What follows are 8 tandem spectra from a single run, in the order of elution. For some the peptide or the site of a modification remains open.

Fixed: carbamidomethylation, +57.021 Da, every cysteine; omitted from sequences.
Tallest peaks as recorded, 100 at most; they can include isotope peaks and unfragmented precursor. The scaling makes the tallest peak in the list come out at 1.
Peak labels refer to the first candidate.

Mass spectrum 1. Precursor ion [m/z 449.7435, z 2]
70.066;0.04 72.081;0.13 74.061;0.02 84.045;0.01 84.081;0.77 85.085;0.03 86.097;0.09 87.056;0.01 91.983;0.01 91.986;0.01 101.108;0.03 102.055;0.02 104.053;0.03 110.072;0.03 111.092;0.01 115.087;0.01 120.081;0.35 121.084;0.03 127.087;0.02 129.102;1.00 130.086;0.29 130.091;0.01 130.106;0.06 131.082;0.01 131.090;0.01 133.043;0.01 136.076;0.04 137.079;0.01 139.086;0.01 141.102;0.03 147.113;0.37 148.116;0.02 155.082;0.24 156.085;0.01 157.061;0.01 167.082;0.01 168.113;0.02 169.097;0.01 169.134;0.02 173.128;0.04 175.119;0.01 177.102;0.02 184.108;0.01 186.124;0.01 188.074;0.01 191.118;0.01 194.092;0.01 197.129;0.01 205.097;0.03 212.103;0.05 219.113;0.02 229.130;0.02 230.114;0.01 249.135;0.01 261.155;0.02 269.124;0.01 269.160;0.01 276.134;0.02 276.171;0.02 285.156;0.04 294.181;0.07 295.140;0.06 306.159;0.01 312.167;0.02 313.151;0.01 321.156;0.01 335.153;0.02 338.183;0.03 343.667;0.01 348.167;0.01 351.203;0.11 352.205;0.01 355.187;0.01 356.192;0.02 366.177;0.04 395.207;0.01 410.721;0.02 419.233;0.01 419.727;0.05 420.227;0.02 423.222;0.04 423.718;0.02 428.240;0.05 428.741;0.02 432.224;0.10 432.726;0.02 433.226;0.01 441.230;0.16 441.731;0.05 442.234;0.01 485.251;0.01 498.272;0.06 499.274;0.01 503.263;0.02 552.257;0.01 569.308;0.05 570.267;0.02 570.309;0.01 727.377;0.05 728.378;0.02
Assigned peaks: {"74.061": "imm. T", "84.081": "imm. K-17", "85.085": "imm. K-17 iso1", "101.108": "imm. K", "120.081": "imm. F", "121.084": "imm. F iso1", "129.102": "y1-18", "130.086": "y1-17", "130.106": "y1-18 iso1", "147.113": "y1", "148.116": "y1 iso1", "212.103": "b2-17", "229.130": "b2", "230.114": "int GTA", "276.134": "int AFG", "276.171": "y2-18", "285.156": "y5^2", "294.181": "y2", "312.167": "b3-18", "313.151": "b3-17", "351.203": "y3", "352.205": "y3 iso1", "355.187": "y7-18^2", "441.230": "p-17^2", "441.731": "p-17^2 iso1", "442.234": "p-17^2 iso2", "498.272": "y4", "499.274": "y4 iso1", "569.308": "y5", "570.309": "y5 iso1", "727.377": "y7", "728.378": "y7 iso1"}
Leading candidate: (+43.01)-KGTAFGFK
Certainty: 90%

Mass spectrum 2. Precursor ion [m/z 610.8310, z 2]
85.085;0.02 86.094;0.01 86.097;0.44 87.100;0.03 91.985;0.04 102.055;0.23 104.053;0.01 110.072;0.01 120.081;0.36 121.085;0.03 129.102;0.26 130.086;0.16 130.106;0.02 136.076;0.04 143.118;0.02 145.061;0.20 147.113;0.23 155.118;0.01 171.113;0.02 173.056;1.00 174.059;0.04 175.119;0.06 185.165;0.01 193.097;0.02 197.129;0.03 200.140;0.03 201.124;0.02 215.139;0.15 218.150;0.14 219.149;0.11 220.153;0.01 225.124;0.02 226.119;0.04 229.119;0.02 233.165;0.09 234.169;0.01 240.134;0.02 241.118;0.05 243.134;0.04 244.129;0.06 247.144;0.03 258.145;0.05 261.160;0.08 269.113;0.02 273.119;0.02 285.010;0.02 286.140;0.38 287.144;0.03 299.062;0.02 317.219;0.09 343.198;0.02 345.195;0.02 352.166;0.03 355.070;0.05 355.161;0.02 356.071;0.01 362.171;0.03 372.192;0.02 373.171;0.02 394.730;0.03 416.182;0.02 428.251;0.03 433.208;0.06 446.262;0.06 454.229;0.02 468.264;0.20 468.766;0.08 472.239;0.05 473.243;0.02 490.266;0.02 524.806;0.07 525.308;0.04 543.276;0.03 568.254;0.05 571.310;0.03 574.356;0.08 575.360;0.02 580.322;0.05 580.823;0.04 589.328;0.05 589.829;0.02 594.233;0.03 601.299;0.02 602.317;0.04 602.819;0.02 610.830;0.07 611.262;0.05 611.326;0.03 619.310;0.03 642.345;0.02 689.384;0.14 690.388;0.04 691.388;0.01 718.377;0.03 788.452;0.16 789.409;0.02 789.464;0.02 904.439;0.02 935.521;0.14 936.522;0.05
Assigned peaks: {"86.097": "imm. L/I", "87.100": "imm. L/I iso1", "102.055": "imm. E", "120.081": "imm. F", "121.085": "imm. F iso1", "129.102": "y1-18", "130.086": "y1-17", "130.106": "y1-18 iso1", "143.118": "int VA-28", "145.061": "a1", "147.113": "y1", "171.113": "int VA", "173.056": "b1", "174.059": "b1 iso1", "200.140": "y2-18", "201.124": "y2-17", "218.150": "y2", "219.149": "int FV-28", "220.153": "int FV-28 iso1", "229.119": "int EV", "233.165": "int IF-28", "234.169": "int IF-28 iso1", "244.129": "int DK", "247.144": "int FV", "258.145": "a2", "261.160": "int IF", "286.140": "b2", "287.144": "b2 iso1", "317.219": "y3", "343.198": "int VDK", "345.195": "y6^2", "355.161": "int DKE-18", "362.171": "int FVD", "373.171": "int DKE", "394.730": "y7^2", "428.251": "y4-18", "433.208": "b3", "446.262": "y4", "468.264": "y8^2", "468.766": "y8^2 iso1", "472.239": "int VDKE", "473.243": "int VDKE iso1", "490.266": "int FVDK", "524.806": "y9^2", "525.308": "y9^2 iso1", "574.356": "y5", "575.360": "y5 iso1", "602.317": "p-17^2", "602.819": "p-17^2 iso1", "610.830": "p^2", "689.384": "y6", "690.388": "y6 iso1", "691.388": "y6 iso2", "788.452": "y7", "904.439": "b7", "935.521": "y8", "936.522": "y8 iso1"}
Leading candidate: (+43.01)-EIFVDKEVAK
Certainty: 90%

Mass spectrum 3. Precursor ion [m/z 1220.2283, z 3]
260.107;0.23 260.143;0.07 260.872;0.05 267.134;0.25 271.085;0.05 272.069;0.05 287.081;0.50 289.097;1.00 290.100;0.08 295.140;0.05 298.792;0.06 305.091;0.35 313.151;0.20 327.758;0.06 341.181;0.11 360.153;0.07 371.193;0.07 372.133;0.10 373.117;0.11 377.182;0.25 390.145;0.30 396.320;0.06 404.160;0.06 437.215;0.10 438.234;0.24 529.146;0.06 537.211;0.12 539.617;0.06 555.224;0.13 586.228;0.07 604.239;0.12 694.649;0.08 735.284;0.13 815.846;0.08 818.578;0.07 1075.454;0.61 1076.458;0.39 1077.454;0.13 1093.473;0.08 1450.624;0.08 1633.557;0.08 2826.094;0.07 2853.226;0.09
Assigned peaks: {"260.107": "int CV", "260.143": "int MK", "267.134": "y2", "287.081": "b3-18", "289.097": "int CQ", "290.100": "int CQ iso1", "305.091": "b3", "341.181": "int KPD", "371.193": "int ADIA", "372.133": "int CQT-18", "377.182": "y3-18", "390.145": "int CQT", "404.160": "b4", "437.215": "int DIHA", "438.234": "int KPDP", "537.211": "y4-18", "555.224": "y4", "586.228": "b6-18", "604.239": "b6", "735.284": "b7", "1075.454": "b10", "1076.458": "b10 iso1", "1077.454": "b10 iso2"}
Leading candidate: GSCVEAMKPDPKPDGLSEHYDIHADIAAVCQTF
Certainty: 60%

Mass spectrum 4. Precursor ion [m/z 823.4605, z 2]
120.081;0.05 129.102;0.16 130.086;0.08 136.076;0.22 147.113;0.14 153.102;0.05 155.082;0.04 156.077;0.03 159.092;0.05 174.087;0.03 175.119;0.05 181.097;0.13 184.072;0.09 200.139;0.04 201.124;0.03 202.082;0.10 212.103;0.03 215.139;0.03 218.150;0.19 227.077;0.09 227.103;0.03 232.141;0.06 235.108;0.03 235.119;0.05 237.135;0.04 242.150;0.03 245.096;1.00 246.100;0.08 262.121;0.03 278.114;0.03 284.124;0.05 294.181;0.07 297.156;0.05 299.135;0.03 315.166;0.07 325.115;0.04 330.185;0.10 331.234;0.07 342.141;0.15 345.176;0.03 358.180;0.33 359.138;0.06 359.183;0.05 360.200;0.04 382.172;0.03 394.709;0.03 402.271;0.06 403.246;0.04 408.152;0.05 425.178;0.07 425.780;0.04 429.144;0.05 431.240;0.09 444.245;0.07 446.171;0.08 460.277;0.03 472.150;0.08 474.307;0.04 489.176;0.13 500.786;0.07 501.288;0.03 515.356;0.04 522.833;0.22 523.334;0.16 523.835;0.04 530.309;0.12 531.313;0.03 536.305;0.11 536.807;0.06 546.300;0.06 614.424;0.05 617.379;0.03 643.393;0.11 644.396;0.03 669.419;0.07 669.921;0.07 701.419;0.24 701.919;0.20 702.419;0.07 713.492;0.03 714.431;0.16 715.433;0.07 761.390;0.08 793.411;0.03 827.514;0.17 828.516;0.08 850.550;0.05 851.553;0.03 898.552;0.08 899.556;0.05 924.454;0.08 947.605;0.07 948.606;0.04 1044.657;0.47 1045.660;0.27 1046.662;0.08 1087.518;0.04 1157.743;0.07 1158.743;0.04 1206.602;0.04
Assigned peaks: {"129.102": "y1-18", "130.086": "y1-17", "147.113": "y1", "200.139": "y2-18", "201.124": "y2-17", "218.150": "y2", "227.077": "b2-18", "325.115": "b3-17", "331.234": "y3", "342.141": "b3", "358.180": "int PM(+15.99)L", "359.138": "int NPM(+15.99)", "359.183": "int PM(+15.99)L iso1", "402.271": "y4", "425.178": "b4-64", "425.780": "y8^2", "431.240": "int PPHV", "472.150": "b4-17", "474.307": "y9^2", "489.176": "b4", "515.356": "y5", "522.833": "y10^2", "523.334": "y10^2 iso1", "523.835": "y10^2 iso2", "530.309": "int PPHVV", "531.313": "int PPHVV iso1", "614.424": "y6", "617.379": "int PHVVLA", "643.393": "int PPHVVL", "644.396": "int PPHVVL iso1", "669.419": "y13-64^2", "669.921": "y13-64^2 iso1", "701.419": "y13^2", "701.919": "y13^2 iso1", "702.419": "y13^2 iso2", "713.492": "y7", "850.550": "y8", "851.553": "y8 iso1", "947.605": "y9", "948.606": "y9 iso1", "1044.657": "y10", "1045.660": "y10 iso1", "1046.662": "y10 iso2", "1157.743": "y11", "1158.743": "y11 iso1"}
Leading candidate: (+43.01)-SNPM(+15.99)LPPHVVLAIAK
Certainty: 90%

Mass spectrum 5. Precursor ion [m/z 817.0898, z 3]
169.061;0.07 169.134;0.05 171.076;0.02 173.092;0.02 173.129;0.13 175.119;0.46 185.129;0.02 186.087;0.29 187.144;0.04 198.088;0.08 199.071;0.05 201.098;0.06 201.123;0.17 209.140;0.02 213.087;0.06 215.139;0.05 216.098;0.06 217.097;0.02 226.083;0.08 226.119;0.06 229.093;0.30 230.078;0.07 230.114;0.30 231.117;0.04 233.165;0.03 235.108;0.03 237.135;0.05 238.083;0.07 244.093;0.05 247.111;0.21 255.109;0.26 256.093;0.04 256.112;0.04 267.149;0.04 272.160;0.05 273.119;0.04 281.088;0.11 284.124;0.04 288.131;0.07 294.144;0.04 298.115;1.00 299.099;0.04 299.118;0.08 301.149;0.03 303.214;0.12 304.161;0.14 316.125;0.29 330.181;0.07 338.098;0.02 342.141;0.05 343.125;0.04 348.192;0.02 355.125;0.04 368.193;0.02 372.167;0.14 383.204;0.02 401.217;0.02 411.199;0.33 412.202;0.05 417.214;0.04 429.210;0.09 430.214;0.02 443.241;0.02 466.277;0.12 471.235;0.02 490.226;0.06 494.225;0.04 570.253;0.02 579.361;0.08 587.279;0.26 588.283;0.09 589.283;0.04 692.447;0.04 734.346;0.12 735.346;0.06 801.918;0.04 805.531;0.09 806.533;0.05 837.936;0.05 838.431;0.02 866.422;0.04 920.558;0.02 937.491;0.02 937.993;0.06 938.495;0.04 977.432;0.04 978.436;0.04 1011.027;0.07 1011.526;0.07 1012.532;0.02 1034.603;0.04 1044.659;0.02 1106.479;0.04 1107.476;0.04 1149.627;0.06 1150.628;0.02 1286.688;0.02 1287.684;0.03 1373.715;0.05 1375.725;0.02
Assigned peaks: {"173.092": "int AT", "173.129": "int SL-28", "175.119": "y1", "185.129": "int LA", "198.088": "int QS-18", "201.098": "a2", "201.123": "int SL", "216.098": "int QS", "217.097": "int FS-18", "229.093": "b2", "230.078": "int DN", "230.114": "int TQ", "231.117": "int TQ iso1", "235.108": "int FS", "272.160": "int SLA", "288.131": "a3", "298.115": "b3-18", "299.099": "b3-17", "299.118": "b3-18 iso1", "301.149": "int ATQ", "303.214": "y2", "316.125": "b3", "330.181": "int SLF-18", "348.192": "int SLF", "401.217": "a4", "411.199": "b4-18", "412.202": "b4-18 iso1", "429.210": "b4", "430.214": "b4 iso1", "466.277": "y3", "579.361": "y4", "692.447": "y5", "801.918": "y13^2", "805.531": "y6", "806.533": "y6 iso1", "920.558": "y7", "937.491": "y16^2", "1011.027": "y17^2", "1011.526": "y17^2 iso1", "1034.603": "y8", "1149.627": "y9", "1150.628": "y9 iso1", "1286.688": "y10", "1373.715": "y11"}
Leading candidate: (+43.01)-GQSLFSLATQSHDNDLLLYKR
Certainty: 85%

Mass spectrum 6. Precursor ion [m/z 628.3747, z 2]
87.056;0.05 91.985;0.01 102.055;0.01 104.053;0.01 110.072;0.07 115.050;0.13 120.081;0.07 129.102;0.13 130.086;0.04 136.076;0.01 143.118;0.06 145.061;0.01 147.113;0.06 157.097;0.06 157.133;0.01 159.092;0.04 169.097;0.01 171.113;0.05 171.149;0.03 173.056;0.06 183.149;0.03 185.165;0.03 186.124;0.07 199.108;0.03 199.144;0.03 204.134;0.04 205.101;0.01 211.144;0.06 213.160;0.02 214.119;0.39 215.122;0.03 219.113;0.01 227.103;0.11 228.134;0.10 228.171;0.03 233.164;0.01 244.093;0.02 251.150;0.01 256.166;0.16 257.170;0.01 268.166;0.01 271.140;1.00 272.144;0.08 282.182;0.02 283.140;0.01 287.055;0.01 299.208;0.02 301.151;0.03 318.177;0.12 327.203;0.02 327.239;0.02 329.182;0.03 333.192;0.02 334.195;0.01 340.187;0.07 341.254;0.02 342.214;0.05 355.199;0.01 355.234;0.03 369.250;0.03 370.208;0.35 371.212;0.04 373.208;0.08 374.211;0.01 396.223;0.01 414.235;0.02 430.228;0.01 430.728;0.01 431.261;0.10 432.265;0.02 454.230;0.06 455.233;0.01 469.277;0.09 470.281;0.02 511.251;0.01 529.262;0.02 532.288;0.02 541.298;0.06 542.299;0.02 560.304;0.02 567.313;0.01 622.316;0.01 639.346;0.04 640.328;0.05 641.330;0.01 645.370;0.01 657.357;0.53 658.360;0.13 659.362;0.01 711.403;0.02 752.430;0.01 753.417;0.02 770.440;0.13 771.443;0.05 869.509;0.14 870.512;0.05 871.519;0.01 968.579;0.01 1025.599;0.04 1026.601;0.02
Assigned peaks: {"87.056": "imm. N", "102.055": "imm. E", "129.102": "y1-18", "130.086": "y1-17", "143.118": "a2", "147.113": "y1", "171.113": "b2", "186.124": "y2-18", "204.134": "y2", "301.151": "y3-17", "318.177": "y3", "329.182": "y6^2", "340.187": "int IPE", "341.254": "int KVI", "414.235": "y4-17", "431.261": "y4", "432.265": "y4 iso1", "454.230": "int PELN", "455.233": "int PELN iso1", "511.251": "int PELNG", "560.304": "y5", "639.346": "y6-18", "640.328": "y6-17", "641.330": "y6-17 iso1", "657.357": "y6", "658.360": "y6 iso1", "659.362": "y6 iso2", "752.430": "y7-18", "753.417": "y7-17", "770.440": "y7", "771.443": "y7 iso1", "869.509": "y8", "870.512": "y8 iso1", "871.519": "y8 iso2"}
Leading candidate: AVSKVIPELNGK as its M+1 isotope
Certainty: 98%

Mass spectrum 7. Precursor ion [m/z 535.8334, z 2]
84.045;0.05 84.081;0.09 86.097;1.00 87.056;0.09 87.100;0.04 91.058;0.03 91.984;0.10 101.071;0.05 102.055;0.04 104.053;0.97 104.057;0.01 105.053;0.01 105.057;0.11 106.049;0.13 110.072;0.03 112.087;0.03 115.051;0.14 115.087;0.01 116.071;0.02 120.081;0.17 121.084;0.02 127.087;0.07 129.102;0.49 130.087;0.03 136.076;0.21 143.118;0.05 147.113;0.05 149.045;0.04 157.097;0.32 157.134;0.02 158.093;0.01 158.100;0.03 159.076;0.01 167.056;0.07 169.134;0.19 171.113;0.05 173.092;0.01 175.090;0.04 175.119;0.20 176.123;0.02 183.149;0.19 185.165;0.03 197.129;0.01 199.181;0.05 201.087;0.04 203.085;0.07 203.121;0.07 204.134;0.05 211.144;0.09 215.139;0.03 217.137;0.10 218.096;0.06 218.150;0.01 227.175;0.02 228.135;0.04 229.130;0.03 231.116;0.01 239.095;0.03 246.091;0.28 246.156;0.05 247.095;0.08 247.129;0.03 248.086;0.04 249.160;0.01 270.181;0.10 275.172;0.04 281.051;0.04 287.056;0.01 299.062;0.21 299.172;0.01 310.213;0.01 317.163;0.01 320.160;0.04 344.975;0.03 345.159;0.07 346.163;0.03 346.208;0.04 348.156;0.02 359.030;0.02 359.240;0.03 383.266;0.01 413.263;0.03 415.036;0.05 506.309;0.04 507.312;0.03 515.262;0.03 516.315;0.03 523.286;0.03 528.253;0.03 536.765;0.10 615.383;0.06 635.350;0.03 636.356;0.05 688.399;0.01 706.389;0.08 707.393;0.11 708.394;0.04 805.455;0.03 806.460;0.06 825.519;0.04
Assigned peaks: {"84.081": "imm. K-17", "86.097": "imm. L/I", "87.100": "imm. L/I iso1", "129.102": "a1", "130.087": "y1-17", "147.113": "y1", "157.097": "b1", "158.100": "b1 iso1", "204.134": "y2", "270.181": "b2", "275.172": "y3", "299.172": "int VAAG", "346.208": "y4", "383.266": "b3", "516.315": "y6", "688.399": "y8"}
Leading candidate: (+43.01)-LLLTAAVAAGK
Certainty: 75%

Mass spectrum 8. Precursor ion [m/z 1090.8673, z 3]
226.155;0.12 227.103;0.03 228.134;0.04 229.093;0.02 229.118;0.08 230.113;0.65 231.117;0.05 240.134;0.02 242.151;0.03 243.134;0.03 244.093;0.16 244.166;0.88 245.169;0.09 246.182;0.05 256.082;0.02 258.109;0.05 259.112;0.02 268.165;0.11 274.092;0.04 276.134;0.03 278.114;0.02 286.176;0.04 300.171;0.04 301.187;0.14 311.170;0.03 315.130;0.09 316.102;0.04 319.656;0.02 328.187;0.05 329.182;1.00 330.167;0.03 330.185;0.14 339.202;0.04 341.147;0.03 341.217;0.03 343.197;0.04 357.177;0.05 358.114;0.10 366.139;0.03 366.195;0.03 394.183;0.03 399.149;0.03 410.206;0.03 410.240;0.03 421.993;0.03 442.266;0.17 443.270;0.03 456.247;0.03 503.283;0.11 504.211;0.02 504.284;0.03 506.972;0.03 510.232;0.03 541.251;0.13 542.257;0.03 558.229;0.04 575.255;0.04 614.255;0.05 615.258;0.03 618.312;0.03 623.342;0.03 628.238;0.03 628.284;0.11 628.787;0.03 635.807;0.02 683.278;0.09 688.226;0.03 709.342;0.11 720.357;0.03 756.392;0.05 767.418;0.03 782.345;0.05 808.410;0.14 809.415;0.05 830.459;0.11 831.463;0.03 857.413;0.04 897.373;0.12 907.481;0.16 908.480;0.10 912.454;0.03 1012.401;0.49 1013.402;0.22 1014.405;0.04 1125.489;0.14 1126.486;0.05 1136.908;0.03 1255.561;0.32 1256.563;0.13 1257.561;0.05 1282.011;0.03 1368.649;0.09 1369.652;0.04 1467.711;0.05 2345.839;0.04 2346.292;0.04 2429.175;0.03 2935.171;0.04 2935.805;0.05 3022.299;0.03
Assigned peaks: {"226.155": "y2-18", "227.103": "int PE", "229.093": "int NN", "229.118": "int LD", "230.113": "b2", "231.117": "b2 iso1", "242.151": "int QL", "244.093": "int DQ", "244.166": "y2", "245.169": "y2 iso1", "276.134": "int FQ", "301.187": "a3", "311.170": "b3-18", "315.130": "int DQA", "328.187": "int VLD", "329.182": "b3", "330.185": "b3 iso1", "341.217": "int QLV", "343.197": "int TQL", "357.177": "int LDQ", "399.149": "int PEGD", "442.266": "b4", "443.270": "b4 iso1", "456.247": "int VLDQ", "628.284": "y11^2", "628.787": "y11^2 iso1", "683.278": "int PEGDHF", "720.357": "y6", "756.392": "b7", "857.413": "y7", "1255.561": "y11", "1256.563": "y11 iso1", "1257.561": "y11 iso2", "1368.649": "y12", "1369.652": "y12 iso1", "1467.711": "y13"}
Leading candidate: (+43.01)-SVVLDQANNFQAMTQLVIPEGDHFVDDPK
Certainty: 40%

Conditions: The proteins had been digested by trypsin. Acquisition: HCD on Q Exactive.